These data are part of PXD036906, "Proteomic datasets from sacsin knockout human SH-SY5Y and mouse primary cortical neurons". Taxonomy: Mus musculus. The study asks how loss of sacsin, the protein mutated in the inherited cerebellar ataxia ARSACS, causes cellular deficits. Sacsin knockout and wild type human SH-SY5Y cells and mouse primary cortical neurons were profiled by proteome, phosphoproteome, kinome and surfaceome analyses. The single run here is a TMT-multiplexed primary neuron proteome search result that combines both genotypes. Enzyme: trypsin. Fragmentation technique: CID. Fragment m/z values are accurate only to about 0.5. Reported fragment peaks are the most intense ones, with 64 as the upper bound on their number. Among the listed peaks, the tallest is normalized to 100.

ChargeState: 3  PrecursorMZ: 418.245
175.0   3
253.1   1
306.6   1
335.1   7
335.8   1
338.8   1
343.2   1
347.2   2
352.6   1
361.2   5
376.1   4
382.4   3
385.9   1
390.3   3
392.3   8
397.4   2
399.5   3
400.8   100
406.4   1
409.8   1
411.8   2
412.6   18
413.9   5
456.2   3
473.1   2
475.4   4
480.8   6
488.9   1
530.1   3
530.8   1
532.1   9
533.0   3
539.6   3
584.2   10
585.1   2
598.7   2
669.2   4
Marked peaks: 175.0 [y1], 532.1 [y4], 669.2 [y5], 335.1 [y5^2], 456.2 [b2], 584.2 [b3], 361.2 [b4^2], 475.4 [b6^2], 539.6 [b7^2], 533.0 [y4 M+1], 585.1 [b3 M+1]
Candidate peptides:
1) (+229.16)-LLQHDLER	confident
PTMs: a TMT 6/10/11-plex tag on the N-terminus | Molecular formula: C52[13C]4H94N15[15N]O16 | Monoisotopic mass: 1251.7138 Da | Explained intensity: 23% | Cleavages seen: 5 of 7 | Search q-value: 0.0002 | From protein: Leucine-rich repeat-containing protein 49 (Lrrc49, Q91YK0) | Neutral mass: 1251.713 Da | Stretches of unproven order: L1-L2, D5-L6